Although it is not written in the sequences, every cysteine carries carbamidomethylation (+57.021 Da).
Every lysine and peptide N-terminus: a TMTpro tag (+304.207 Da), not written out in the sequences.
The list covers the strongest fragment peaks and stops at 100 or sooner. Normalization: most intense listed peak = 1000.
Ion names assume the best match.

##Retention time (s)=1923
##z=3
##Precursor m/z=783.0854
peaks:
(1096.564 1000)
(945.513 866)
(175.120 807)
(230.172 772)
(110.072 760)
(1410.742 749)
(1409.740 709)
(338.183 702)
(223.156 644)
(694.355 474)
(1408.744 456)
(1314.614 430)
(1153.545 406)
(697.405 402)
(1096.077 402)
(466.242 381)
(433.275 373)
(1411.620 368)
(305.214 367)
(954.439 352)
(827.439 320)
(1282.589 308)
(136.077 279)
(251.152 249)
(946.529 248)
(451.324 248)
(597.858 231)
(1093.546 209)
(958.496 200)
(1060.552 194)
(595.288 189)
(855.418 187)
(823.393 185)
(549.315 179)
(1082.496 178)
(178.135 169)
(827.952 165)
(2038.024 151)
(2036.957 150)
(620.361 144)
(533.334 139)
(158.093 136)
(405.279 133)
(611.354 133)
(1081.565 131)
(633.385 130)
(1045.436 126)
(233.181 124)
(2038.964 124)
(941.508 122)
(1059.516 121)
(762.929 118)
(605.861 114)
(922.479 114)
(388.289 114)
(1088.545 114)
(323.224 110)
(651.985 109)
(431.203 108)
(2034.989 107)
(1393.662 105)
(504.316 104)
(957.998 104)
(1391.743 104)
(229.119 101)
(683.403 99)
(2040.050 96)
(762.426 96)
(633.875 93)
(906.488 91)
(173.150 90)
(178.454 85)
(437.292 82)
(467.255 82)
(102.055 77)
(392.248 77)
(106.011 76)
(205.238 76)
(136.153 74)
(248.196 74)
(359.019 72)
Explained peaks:
- 175.120: y(1)+ +R
- 338.183: y(2)+ +Y
- 466.242: y(3)+ +Q
- 595.288: y(4)+ +E
- 694.355: y(5)+ +V
- 823.393: y(6)+ +E
- 954.439: y(7)+ +M
- 1082.496: y(8)+ +Q
- 1153.545: y(9)+ +A
- 1282.589: y(10)+ +E
- 1411.620: y(11)+ +E
- 922.479: y(12)++ +K
- 957.998: y(13)++ +A
- 433.275: b(1)+ +Q
- 504.316: b(2)+ +A
- 533.334: b(4)++ +KE
- 597.858: b(5)++ +E
- 633.385: b(6)++ +A
- 697.405: b(7)++ +Q
- 762.929: b(8)++ +M
- 827.439: b(9)++ +E
- 941.508: b(11)++ +VE
- 158.093: y(1)-NH3+
- 405.279: a(1)+
- 102.055: immonium E
- 136.077: immonium Y
- 305.214: intact tag
- 958.496: y(13)++ M+1
Interpretation: QAKEEAQMEVEQYR (0.99)
Molecular formula: C88[13C]14H165N23[15N]4O33S
Theoretical neutral mass: 2346.2135 Da
Mass error: +8.9 ppm
Matched intensity: 39%
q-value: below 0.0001
From protein: V-type proton ATPase subunit G 2 (Atp6v1g2, Q9WTT4)
Species: Mus musculus
Residues whose order the peaks leave open: none

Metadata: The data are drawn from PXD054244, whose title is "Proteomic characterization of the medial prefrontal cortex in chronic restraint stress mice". The sample derives from Mus musculus. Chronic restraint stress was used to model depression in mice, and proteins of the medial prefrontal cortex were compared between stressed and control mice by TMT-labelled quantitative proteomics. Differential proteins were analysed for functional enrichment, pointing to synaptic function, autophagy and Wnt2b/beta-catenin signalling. Recorded for this sample: material: medial prefrontal cortex. Cleaved with trypsin. MS used: Orbitrap Fusion Lumos.